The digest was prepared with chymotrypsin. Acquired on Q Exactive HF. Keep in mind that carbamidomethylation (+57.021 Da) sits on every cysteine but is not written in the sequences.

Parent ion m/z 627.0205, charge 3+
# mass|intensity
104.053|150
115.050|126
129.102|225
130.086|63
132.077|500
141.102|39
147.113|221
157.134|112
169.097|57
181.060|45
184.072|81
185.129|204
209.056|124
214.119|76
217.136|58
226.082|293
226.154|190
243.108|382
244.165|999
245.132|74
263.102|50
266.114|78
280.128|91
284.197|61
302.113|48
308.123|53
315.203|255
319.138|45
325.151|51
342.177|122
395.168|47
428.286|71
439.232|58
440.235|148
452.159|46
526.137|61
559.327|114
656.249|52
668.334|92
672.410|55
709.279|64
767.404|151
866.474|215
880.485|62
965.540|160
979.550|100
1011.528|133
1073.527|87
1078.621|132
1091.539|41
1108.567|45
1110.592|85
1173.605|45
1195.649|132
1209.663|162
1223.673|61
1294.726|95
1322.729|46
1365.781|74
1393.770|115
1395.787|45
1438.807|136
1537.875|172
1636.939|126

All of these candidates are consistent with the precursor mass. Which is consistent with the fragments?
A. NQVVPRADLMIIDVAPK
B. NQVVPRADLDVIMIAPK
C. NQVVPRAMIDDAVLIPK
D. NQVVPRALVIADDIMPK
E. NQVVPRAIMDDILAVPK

B - NQVVPRADLDVIMIAPK.

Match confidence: 0.99
Peak labels: {"imm. M": 104.05, "y1-H2O": 129.10, "y1-NH3": 130.09, "internal AP-CO": 141.10, "y1": 147.11, "internal IA-CO": 157.13, "internal AP": 169.10, "internal IA": 185.13, "internal IM-CO": 217.14, "b2-NH3": 226.08, "y2-H2O": 226.15, "b2": 243.11, "y2": 244.17, "internal IM": 245.13, "y3": 315.20, "b3-NH3": 325.15, "b3": 342.18, "y4": 428.29, "y5": 559.33, "internal PRADLD": 668.33, "y6": 672.41, "b10-NH3": 1091.54, "b10": 1108.57, "y13": 1438.81, "y14": 1537.88, "y15": 1636.94}